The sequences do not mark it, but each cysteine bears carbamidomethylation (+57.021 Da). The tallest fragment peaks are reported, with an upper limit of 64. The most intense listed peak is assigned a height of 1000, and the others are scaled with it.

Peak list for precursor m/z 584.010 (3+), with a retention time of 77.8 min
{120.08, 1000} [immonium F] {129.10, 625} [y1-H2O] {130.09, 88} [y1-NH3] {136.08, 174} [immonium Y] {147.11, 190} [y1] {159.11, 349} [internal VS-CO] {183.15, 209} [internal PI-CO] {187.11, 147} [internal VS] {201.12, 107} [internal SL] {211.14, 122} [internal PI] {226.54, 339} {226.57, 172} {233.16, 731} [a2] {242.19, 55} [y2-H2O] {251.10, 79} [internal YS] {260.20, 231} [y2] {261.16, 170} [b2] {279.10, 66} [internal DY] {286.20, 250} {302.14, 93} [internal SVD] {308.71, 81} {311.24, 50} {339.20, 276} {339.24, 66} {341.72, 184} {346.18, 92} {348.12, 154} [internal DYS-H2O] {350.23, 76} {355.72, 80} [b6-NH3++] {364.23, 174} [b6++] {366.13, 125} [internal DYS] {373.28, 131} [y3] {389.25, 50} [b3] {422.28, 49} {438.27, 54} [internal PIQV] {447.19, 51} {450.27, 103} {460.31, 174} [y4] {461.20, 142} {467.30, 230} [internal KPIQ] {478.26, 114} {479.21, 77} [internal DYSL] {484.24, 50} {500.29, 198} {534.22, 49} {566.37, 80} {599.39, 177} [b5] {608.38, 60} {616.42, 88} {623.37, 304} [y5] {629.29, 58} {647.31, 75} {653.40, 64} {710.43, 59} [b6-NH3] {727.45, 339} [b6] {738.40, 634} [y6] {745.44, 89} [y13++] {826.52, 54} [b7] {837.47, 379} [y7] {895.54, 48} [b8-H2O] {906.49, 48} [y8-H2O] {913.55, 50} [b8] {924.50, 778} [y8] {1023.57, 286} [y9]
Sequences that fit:
1) FIKPIQVSVDYSLLK [99%]
Molecular formula: C84H136N18O22
Monoisotopic mass: 1749.0077 Da
Bond coverage: 12 of 14
Protein: Uncharacterized stress-induced protein (Ferpe_1961, H9UER6)

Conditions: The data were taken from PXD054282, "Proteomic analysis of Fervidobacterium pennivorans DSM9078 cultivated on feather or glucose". Sample source (organism): Fervidobacterium pennivorans DSM 9078. Sample details: strain: DSM 9078; genome: CP003260. Peptides were generated by digestion with trypsin. For these measurements the instrument was Orbitrap Exploris 480.